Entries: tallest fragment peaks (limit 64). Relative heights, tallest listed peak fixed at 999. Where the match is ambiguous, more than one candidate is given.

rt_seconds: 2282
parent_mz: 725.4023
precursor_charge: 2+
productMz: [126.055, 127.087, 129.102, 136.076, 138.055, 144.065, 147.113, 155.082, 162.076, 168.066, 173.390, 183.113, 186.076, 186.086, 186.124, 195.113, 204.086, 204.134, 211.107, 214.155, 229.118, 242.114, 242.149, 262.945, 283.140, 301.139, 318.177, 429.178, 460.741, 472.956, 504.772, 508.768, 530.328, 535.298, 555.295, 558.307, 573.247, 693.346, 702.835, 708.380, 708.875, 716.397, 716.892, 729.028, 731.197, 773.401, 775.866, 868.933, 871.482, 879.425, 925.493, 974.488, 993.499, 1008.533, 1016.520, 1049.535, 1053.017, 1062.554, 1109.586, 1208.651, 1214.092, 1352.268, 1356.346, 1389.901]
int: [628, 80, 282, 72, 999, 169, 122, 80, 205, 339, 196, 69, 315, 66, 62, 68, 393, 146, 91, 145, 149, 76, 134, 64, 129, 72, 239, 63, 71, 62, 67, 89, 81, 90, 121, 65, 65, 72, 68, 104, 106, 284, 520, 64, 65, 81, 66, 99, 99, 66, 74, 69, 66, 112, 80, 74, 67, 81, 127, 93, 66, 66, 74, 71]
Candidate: QLVTHGHFLVNGK
Match confidence: secure
Could also be: none in contention
Modified residues: none | Calculated monoisotopic mass: 1448.7888 Da | Error: +0.8 ppm | Explained intensity: 34% | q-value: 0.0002 | Order not fixed by the main ion series: Q1-L2, G6-H7, L9-V10
Labelled peaks: 716.892: parent-NH3++ | 716.397: parent-H2O++ | 129.102: y1-H2O | 318.177: y3 | 204.134: y2 | 214.155: a2 | 242.149: b2 | 1109.586: y10 | 147.113: y1 | 555.295: y10++ | 1008.533: y9 | 871.482: y8 | 1208.651: y11 | 508.768: b9-NH3++ | 773.401: b7 | 530.328: y5 | 1016.520: b9-NH3 | 460.741: b8++ | 504.772: y9++ | 558.307: b10-NH3++ | 186.124: y2-H2O

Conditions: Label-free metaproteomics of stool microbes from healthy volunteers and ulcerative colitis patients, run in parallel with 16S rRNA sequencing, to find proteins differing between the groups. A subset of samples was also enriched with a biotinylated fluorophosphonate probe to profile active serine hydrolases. Experimental condition: organism: human gut microbiota; material: fecal microbes (stool). Peptides were produced with trypsin as the protease. The instrument in this experiment was Orbitrap Fusion; ions were fragmented by HCD.